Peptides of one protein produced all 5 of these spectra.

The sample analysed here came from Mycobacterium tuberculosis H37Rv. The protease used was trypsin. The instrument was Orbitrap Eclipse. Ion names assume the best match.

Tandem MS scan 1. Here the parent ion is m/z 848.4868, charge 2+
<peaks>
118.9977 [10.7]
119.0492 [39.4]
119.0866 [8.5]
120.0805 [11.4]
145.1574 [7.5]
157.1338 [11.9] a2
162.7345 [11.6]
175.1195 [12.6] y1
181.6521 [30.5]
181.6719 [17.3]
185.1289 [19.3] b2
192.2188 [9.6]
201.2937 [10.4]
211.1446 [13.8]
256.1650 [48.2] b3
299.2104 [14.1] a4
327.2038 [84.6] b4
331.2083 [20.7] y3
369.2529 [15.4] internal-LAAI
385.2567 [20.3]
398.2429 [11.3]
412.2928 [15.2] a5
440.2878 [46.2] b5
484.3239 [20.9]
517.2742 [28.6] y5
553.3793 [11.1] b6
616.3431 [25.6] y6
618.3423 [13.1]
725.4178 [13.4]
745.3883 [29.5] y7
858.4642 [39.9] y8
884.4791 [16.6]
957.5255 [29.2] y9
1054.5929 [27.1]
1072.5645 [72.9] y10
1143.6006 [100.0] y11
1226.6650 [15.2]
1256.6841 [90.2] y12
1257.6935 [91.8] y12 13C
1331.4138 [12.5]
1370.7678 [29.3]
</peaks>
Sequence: ALAAILADVLEVGEVGR
Confidence in the match: confident, 99%
Also possible: none close

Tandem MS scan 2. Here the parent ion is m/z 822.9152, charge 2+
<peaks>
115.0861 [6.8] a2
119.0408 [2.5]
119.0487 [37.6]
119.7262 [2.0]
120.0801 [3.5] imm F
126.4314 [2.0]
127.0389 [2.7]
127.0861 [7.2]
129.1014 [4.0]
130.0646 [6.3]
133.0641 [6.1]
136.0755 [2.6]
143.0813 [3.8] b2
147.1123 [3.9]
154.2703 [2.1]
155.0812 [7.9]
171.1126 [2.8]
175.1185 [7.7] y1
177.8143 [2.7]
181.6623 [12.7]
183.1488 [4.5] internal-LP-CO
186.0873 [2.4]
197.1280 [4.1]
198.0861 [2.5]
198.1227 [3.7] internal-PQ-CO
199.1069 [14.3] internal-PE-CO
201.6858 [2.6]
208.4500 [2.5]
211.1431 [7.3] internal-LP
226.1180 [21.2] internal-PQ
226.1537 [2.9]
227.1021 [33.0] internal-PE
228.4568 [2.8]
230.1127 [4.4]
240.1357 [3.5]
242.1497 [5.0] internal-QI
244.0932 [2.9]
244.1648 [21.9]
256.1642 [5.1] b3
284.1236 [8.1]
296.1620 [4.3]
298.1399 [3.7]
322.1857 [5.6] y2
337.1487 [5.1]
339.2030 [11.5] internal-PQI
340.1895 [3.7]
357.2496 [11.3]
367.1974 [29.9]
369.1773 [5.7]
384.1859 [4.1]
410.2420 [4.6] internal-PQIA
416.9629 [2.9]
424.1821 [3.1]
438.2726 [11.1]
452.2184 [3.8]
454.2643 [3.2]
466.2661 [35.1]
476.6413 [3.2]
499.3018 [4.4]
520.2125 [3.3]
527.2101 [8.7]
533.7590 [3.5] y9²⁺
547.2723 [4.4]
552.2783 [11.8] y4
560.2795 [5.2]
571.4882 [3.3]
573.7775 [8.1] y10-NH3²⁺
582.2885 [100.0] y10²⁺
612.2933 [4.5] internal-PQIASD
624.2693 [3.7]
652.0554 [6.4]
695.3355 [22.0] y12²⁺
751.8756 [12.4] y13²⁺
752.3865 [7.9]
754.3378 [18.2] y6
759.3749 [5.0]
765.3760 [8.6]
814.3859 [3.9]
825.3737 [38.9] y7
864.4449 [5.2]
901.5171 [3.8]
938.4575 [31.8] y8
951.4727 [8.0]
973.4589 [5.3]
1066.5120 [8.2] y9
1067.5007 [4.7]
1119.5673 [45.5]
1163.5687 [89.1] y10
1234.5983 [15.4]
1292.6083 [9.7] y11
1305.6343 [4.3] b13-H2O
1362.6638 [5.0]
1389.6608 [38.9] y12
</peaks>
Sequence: AALPEPQIASDTEFR
Confidence in the match: confident, 99%
Also possible: none close

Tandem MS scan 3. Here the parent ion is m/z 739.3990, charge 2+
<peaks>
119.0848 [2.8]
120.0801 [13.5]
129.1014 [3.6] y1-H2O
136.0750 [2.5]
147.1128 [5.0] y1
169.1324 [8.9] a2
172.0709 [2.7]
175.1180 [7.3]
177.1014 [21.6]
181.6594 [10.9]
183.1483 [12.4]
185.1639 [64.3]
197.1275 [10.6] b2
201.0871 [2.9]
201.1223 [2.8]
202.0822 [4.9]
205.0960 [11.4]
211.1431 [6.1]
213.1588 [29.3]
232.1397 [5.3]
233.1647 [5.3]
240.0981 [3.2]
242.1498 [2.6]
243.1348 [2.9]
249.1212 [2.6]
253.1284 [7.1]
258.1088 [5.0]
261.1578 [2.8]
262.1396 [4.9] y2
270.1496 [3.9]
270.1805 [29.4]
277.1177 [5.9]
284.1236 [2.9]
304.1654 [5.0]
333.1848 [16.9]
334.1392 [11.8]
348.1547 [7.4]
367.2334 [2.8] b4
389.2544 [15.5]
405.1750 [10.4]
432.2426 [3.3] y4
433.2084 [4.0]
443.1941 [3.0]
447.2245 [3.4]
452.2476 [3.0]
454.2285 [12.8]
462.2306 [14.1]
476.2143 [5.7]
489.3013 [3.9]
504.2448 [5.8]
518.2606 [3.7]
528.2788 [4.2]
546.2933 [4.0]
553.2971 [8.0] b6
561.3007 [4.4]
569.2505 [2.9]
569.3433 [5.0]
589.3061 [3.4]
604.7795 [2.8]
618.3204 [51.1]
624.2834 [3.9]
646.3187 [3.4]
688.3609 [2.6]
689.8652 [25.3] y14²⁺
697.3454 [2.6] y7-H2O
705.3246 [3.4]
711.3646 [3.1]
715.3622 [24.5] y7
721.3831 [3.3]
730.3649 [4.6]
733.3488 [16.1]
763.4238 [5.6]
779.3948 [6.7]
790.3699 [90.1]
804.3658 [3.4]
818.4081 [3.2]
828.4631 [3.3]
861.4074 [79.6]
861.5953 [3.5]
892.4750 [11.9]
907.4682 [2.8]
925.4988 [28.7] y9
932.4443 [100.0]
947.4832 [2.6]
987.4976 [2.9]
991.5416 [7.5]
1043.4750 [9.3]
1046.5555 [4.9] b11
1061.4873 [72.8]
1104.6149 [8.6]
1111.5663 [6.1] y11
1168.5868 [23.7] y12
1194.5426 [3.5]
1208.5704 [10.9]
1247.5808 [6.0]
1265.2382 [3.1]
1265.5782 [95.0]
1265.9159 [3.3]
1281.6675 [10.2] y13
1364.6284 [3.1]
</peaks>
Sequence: VPIGGEPLPGEVADK
Confidence in the match: confident, 99%
Also possible: none close
Apparently also in the isolation window: LVGFEAAGDGVETGR [z=2] - y1 at 175.1180, b2 at 213.1588, y2 at 232.1397, b3 at 270.1805, y4 at 462.2306, b5 at 546.2933, y5 at 561.3007, y6 at 618.3204, y7 at 733.3488, y8 at 790.3699, y9 at 861.4074, y10 at 932.4443, y11 at 1061.4873, y13 at 1265.5782

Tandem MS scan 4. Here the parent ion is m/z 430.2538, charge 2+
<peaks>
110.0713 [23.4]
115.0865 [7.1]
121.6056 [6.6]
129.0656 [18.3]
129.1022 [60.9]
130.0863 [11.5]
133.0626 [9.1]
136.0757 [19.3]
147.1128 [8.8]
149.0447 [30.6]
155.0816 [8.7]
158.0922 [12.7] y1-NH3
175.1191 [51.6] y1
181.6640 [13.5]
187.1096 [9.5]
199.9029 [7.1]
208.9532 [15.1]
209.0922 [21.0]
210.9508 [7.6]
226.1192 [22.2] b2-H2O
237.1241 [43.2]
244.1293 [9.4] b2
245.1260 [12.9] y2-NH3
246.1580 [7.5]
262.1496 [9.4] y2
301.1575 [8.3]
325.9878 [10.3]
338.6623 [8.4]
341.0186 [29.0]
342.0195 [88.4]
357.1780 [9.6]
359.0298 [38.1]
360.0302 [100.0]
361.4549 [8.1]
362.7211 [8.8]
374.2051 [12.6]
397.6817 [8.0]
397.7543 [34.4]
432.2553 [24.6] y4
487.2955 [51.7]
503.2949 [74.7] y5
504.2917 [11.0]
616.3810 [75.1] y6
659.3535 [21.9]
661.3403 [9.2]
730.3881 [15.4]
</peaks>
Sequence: DKLAAVSR
Confidence in the match: confident, 99%
Also possible: none close

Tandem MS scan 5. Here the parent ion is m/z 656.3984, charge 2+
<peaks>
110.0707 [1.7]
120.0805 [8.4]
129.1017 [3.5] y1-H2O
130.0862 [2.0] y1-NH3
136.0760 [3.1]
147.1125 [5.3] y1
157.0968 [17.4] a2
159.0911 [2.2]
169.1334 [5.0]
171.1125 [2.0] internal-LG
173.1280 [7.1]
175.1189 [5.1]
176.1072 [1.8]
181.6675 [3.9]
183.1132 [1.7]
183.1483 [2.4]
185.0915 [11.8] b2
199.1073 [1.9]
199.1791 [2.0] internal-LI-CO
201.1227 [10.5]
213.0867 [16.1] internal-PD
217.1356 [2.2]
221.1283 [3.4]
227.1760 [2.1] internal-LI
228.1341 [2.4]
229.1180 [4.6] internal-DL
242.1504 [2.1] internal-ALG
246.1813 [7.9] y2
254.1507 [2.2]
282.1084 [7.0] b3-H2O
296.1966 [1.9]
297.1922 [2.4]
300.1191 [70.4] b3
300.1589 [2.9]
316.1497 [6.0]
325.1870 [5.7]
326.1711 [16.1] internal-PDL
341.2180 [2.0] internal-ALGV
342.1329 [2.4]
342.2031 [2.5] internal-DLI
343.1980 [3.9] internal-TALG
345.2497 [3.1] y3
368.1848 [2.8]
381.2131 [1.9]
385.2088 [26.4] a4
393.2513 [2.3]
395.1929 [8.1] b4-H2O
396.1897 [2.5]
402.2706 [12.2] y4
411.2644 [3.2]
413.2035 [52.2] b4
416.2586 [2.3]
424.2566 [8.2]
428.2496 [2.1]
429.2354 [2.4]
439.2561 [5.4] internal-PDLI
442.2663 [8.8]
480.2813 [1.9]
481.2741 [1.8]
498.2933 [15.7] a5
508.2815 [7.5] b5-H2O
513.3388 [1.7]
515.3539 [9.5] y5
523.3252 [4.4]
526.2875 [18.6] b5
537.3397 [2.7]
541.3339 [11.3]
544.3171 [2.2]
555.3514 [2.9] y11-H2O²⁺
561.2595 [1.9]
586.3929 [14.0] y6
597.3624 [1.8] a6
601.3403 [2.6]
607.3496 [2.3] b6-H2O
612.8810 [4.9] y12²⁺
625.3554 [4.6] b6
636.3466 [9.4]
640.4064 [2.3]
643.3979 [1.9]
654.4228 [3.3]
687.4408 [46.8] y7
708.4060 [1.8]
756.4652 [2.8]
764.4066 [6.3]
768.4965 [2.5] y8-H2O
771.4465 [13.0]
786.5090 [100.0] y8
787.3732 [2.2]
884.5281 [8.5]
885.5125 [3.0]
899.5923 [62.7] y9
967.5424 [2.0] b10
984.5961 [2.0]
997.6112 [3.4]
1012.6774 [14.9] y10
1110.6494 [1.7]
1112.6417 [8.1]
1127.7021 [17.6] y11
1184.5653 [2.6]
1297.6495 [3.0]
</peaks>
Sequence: SPDLIVTALGVVK
Confidence in the match: confident, 99%
Also possible: none close
Apparently also in the isolation window: SIDLINQLAGLR [z=2] - y1 at 175.1189, b2 at 201.1227, b3 at 316.1497, y4 at 416.2586, b4 at 429.2354, y7 at 771.4465, y8 at 884.5281, y9 at 997.6112, y10 at 1112.6417

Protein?
Peptide synthetase MbtE (Peptide synthase) (mbtE, I6Y0L1).